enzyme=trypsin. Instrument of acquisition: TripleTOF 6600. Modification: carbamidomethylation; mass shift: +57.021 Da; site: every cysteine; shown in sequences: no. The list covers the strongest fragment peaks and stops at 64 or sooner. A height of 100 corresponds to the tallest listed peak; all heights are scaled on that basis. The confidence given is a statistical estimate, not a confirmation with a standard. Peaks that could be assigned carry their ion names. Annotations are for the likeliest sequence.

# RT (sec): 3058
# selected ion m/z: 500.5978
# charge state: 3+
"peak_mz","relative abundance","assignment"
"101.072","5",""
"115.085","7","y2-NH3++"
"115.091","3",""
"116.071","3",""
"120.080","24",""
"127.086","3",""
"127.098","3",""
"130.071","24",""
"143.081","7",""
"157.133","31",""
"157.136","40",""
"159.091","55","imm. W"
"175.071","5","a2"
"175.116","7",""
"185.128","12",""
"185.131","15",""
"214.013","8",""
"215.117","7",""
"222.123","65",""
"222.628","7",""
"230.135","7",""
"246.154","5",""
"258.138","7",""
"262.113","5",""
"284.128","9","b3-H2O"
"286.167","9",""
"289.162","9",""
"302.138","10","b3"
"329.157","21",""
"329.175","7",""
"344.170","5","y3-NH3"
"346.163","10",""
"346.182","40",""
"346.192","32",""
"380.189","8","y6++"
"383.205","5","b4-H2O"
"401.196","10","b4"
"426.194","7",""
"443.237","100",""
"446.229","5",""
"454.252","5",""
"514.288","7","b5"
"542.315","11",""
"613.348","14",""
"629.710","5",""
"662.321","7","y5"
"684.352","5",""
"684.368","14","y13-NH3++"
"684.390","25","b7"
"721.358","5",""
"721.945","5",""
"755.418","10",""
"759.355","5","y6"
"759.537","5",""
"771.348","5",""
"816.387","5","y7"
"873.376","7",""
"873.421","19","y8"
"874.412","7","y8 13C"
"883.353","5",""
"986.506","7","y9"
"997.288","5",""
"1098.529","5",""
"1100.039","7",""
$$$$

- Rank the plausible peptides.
  DSVVILGGPDWDVK
Est. probability: 99%

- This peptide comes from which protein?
  Peroxidase 4 (GSVIVT00023967001, A7NY33), residues 132 to 145.

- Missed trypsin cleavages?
  No site was missed.

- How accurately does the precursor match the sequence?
  With a calculated m/z of 500.5962, the error comes to +3.2 ppm.

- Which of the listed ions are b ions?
  b3, b4, b5 and b7.